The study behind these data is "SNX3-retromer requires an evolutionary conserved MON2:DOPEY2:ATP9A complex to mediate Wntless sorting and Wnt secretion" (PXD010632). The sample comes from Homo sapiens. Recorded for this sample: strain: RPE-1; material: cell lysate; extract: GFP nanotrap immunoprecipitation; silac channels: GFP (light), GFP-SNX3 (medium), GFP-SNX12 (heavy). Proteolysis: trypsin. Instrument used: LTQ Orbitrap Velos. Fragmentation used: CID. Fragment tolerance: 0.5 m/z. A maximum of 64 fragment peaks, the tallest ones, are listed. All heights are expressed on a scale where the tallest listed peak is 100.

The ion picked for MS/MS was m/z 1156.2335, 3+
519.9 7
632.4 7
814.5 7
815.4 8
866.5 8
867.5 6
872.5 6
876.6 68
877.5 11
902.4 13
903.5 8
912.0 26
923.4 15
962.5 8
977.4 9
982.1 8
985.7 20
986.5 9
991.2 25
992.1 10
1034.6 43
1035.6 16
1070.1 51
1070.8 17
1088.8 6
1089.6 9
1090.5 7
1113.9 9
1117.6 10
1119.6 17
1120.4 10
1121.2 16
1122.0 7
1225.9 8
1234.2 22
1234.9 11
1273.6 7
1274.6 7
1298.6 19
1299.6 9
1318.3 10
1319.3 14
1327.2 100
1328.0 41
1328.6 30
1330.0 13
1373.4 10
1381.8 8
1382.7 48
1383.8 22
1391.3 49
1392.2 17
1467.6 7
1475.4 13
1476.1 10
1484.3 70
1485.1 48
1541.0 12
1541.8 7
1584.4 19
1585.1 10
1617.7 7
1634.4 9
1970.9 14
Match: VTVSLWQGETQVASGTAPFGGEIIDERGGYADR
Assignment confidence: almost certain, 99%
PTMs: none; Elemental formula: C151H232N42O52; Calculated monoisotopic mass: 3465.6801 Da; Intensity explained: 54%; Backbone bonds with an ion: 17 of 32; Source protein: Beta-galactosidase (lacZ, P00722); Protein's organism: Escherichia coli; Neutral mass: 3465.679 Da; Residues the ladder does not order: V1-T2, T10-Q11, P18-I24, E26-R33
Peak assignments:
519.9: y9^2
814.5: b7
866.5: y25^3
876.6: y16^2
912.0: y17^2
923.4: y8
962.5: y18^2
991.2: y19^2
1034.6: y20^2
1070.1: y21^2
1089.6: y31^3
1119.6: y22^2
1234.2: y24^2
1298.6: y25^2
1318.3: y26-H2O^2
1327.2: y26^2
1328.6: b12
1381.8: b13-H2O
1391.3: y27^2
1475.4: y28-H2O^2
1484.3: y28^2
1541.0: y29^2
1584.4: y30^2